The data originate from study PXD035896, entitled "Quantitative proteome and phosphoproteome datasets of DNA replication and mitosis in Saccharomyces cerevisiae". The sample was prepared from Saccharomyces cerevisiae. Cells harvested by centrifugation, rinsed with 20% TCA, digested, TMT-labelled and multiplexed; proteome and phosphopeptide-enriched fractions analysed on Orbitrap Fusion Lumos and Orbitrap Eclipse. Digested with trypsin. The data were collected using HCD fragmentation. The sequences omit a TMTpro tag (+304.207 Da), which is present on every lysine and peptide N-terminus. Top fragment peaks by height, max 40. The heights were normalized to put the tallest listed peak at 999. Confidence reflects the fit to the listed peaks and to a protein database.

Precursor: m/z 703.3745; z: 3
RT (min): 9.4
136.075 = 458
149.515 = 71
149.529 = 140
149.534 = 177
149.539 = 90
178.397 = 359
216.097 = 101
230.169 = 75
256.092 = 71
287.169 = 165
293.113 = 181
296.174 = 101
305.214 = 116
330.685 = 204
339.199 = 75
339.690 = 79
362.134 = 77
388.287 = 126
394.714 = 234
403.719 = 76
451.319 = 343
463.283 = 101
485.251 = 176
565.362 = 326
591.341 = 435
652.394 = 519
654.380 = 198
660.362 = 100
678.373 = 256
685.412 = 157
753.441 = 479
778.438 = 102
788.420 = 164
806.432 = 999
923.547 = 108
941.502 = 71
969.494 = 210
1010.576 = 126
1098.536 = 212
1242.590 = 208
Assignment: GTQSQYESGLTSNK
Certainty: 0.99
Other candidates: none
Mods: only the fixed ones | Molecular formula: C77[13C]14H148N20[15N]4O32 | Calculated mass: 2107.1043 Da | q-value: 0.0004 | From protein: Centromere-binding protein 1 (CBF1, P17106) | Species: Saccharomyces cerevisiae | Precursor neutral mass: 2107.102 Da | Order taken from the database: G1-T2
Assigned peaks: b5 (806.432), y3 (652.394), y4 (753.441), Imm-Y (136.075), b3 (591.341), y1 (451.319), y2 (565.362), b4 (678.373), b7 (1098.536), b6 (969.494), b9 (1242.590), int. YE (293.113), b5-H2O (788.420), y7 (1010.576), tag ion (305.214), y6 (923.547), a5 (778.438), int. QS (216.097), b2 (463.283), b4-H2O (660.362), a6 (941.502)